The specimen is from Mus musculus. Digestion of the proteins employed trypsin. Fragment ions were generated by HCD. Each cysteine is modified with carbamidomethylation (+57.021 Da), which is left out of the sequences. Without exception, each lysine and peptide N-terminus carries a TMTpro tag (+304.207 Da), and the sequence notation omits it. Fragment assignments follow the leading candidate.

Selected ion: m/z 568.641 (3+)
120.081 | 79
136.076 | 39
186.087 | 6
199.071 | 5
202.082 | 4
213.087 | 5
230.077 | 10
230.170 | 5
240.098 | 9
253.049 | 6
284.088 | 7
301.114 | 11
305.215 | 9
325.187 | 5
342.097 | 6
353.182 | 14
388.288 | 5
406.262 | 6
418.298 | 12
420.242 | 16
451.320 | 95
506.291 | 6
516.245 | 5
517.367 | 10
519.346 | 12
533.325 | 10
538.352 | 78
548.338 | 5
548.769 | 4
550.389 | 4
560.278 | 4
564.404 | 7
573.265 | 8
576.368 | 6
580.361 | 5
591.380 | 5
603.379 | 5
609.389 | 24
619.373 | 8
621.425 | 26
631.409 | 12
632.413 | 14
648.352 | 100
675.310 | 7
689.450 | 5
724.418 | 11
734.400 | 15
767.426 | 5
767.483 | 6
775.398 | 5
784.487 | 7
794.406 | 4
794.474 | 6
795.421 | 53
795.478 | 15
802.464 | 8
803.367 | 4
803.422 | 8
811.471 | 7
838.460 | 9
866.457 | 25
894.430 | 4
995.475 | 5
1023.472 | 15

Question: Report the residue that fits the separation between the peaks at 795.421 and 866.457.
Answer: The distance between the peaks is 71.036, which fits the residue mass of alanine (A), 71.037.

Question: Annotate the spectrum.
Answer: 451.320 y1 +K | 538.352 y2 +S | 609.389 y3 +A | 724.418 y4 +D | 838.460 y5 +N | 420.242 b1 +D | 533.325 b2 +L | 648.352 b3 +D | 795.421 b4 +F | 866.457 b5 +A | 591.380 y3-H2O | 767.426 a4 | 186.087 internal AN | 202.082 internal ND-CO | 230.077 internal ND | 301.114 internal AND | 120.081 imm(F) | 305.215 cleaved tag

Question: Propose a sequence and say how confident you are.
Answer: DLDFANDASK
Certainty: near certain, 99%
Competing matches: none found